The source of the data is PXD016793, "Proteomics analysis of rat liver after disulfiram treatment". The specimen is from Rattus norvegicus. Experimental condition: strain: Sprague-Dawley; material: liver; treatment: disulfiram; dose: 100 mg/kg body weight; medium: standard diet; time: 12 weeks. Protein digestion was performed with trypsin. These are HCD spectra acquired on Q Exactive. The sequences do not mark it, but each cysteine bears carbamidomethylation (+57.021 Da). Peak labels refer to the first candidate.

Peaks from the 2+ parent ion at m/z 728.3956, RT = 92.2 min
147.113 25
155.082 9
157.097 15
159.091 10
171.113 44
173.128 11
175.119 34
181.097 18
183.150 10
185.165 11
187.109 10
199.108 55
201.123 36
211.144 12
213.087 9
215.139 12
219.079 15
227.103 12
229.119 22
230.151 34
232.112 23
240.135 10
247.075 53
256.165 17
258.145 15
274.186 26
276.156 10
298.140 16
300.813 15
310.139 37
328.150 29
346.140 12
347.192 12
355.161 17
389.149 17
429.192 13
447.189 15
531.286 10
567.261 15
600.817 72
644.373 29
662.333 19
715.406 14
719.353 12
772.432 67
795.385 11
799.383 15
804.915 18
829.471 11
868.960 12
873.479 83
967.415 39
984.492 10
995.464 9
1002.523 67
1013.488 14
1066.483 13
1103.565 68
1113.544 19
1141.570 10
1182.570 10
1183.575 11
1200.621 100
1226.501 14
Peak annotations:
1200.62 y11
873.48 y8
600.82 y11^2+
1103.57 y10
772.43 y7
1002.52 y9
310.14 int. PTE-H2O
175.12 y1
644.37 y5
328.15 int. PTE
256.17 b3
157.10 b2
715.41 y6
531.29 y4
Candidates, best first:
1. VGVPTETGALT(+27.99)LNR | 85%
Mods: formylation on T11
Calculated mass: 1454.7729 Da
Error: +2.6 ppm
Matched intensity: 42%
Bond coverage: 10 of 13
Organism: Rattus norvegicus
Measured neutral mass: 1454.777 Da
Order taken from the database: V1-G2, T11-N13